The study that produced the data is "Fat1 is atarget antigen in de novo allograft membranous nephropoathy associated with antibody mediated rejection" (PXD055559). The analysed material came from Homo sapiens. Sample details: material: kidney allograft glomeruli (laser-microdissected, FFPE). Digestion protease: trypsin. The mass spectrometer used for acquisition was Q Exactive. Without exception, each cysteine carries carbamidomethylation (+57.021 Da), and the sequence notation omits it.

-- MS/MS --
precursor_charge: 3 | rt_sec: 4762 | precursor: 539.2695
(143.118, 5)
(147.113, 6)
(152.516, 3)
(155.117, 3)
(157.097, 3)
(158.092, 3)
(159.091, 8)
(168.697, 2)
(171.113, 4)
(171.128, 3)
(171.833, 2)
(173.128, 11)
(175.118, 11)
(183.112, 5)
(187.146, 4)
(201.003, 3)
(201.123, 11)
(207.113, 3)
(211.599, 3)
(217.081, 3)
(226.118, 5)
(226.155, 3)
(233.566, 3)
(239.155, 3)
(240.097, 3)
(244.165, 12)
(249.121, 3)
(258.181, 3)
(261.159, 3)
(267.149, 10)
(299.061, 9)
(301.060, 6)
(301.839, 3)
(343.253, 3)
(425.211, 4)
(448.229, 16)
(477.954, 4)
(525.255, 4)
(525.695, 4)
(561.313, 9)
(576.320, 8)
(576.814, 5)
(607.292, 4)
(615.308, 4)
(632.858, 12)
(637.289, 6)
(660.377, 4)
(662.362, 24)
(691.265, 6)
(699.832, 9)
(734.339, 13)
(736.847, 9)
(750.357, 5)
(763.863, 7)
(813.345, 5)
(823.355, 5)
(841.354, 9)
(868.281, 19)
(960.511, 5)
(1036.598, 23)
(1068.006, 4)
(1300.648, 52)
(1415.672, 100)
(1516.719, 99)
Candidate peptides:
1) VTDATETTITISWR with a sodium ion in place of a proton (+21.982 Da) (unlocalised) (probable)
Protein: Fibronectin (FN1, P02751); Position in protein: 1913-1926; Taxon: Homo sapiens; Precursor neutral mass: 1614.787 Da
Assigned peaks:
- 175.118: y1
- 448.229: y3
- 561.313: y4
- 662.362: y5
- 615.308: y10 2+
- 1300.648: y11
- 1415.672: y12
- 1516.719: y13
- 201.123: b2
- 841.354: b8
- 158.092: y1-NH3
- 960.511: y8-NH3
- 699.832: y12-NH3 2+
- 750.357: y13-NH3 2+
- 183.112: b2-H2O
- 173.128: a2
- 217.081: int(TD)
- 159.091: imm(W)